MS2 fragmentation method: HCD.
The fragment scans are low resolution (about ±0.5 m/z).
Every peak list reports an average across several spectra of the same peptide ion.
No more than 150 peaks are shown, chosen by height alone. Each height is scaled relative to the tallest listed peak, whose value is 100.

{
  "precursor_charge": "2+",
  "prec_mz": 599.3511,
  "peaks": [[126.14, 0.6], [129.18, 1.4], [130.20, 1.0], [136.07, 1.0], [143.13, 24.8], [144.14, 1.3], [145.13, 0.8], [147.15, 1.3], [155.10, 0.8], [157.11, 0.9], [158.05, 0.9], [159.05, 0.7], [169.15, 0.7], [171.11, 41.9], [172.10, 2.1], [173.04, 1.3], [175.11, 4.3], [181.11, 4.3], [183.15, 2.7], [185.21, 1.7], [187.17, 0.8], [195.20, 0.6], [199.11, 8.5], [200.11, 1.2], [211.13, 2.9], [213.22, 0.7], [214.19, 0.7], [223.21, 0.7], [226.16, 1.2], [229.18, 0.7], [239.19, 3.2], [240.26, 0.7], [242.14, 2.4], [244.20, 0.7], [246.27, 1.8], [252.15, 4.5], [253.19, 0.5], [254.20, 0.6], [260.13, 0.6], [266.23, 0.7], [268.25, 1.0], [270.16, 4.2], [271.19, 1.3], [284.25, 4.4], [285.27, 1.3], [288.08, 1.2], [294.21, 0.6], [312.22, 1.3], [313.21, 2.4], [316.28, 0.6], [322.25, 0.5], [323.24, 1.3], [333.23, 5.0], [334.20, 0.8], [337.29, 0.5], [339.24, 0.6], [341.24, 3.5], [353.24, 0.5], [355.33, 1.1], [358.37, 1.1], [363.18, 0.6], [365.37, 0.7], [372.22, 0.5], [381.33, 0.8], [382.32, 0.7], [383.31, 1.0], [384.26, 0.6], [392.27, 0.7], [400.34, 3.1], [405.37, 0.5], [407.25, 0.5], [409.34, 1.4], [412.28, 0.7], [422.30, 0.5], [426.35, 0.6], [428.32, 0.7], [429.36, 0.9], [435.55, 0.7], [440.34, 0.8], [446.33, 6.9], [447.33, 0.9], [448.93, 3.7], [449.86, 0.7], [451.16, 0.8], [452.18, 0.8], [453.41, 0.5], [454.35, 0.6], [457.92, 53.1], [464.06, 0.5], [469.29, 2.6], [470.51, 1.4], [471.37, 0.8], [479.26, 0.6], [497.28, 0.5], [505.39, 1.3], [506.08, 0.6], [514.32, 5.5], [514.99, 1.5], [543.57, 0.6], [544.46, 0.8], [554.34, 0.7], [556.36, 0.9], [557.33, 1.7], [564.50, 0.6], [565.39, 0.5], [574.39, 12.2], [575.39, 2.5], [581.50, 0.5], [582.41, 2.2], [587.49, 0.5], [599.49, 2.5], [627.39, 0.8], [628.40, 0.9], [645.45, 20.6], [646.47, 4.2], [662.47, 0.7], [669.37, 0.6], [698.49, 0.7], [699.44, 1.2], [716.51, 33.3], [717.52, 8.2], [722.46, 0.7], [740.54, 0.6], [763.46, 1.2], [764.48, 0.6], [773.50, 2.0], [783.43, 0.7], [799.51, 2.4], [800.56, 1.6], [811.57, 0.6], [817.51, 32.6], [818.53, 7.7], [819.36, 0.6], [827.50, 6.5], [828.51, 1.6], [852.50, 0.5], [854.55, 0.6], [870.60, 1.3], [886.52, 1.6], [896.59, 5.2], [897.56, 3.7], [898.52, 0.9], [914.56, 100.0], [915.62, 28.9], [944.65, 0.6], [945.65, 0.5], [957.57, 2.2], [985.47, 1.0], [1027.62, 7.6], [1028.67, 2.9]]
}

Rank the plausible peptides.
AVLPTAAQLSAR
Estimated confidence: 0.99

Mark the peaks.
* 143.13 = a2
* 171.11 = b2
* 175.11 = y1
* 284.25 = b3
* 333.23 = y3
* 446.33 = y4
* 447.33 = y4 isotope
* 457.92 = y9++
* 514.32 = y10++
* 574.39 = y5
* 575.39 = y5 isotope
* 645.45 = y6
* 646.47 = y6 isotope
* 716.51 = y7
* 717.52 = y7 isotope
* 799.51 = y8-H2O
* 800.56 = y8-H2O isotope
* 817.51 = y8
* 818.53 = y8 isotope
* 896.59 = y9-H2O
* 914.56 = y9
* 915.62 = y9 isotope
* 1027.62 = y10
* 1028.67 = y10 isotope

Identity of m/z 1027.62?
It is y10 at m/z 1027.62: the last 10 residues (LPTAAQLSAR), charge 1+.

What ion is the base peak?
m/z 914.56 is identified as y9, representing the last 9 residues (PTAAQLSAR), charge 1+.